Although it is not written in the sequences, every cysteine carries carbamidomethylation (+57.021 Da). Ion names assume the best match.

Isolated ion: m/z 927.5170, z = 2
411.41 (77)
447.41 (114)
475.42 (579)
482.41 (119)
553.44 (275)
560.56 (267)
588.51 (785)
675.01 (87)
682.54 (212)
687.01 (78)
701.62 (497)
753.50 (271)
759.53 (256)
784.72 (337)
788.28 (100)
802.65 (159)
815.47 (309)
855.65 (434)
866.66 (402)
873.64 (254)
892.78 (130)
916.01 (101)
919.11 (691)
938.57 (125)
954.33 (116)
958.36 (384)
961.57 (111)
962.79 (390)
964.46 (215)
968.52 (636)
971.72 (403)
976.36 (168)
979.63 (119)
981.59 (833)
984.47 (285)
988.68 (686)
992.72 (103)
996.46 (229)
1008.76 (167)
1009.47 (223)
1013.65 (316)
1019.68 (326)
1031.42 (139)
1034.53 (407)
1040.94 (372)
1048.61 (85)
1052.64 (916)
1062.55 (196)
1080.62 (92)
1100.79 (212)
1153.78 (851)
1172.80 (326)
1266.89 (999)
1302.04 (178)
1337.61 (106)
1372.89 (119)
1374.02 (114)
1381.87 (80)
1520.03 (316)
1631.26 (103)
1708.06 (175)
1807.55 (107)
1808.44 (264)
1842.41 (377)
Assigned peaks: 482.41 [y4], 553.44 [y5], 682.54 [y6], 753.50 [y7], 866.66 [y8], 981.59 [y9], 1052.64 [y10], 1153.78 [y11], 1266.89 [y12], 815.47 [y15++], 475.42 [b4], 588.51 [b5], 701.62 [b6], 802.65 [b7], 873.64 [b8], 988.68 [b9], 1172.80 [b11], 1372.89 [b13], 687.01 [b13++], 1520.03 [b14], 1708.06 [b16], 784.72 [b7-H2O], 855.65 [b8-H2O], 447.41 [a4], 560.56 [a5], 1374.02 [b13 13C]
Putative peptide: [Gln->pyro-Glu]-QILHILTADIAEAFGMK
Match probability: 99%
Mods: cyclisation to pyroglutamate on the N-terminus; Chemical formula: C85H136N20O24S; Bond coverage: 13 of 16; Organism: Desulfonema limicola; Precursor neutral mass: 1853.019 Da

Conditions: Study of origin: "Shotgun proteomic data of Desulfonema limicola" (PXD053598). Species: Desulfonema limicola str. Jadebusen. Proteins were proteolysed with trypsin. Analysis was carried out on Bruker Daltonics amaZon series. MS2 resolution: low (0.5 m/z tolerance).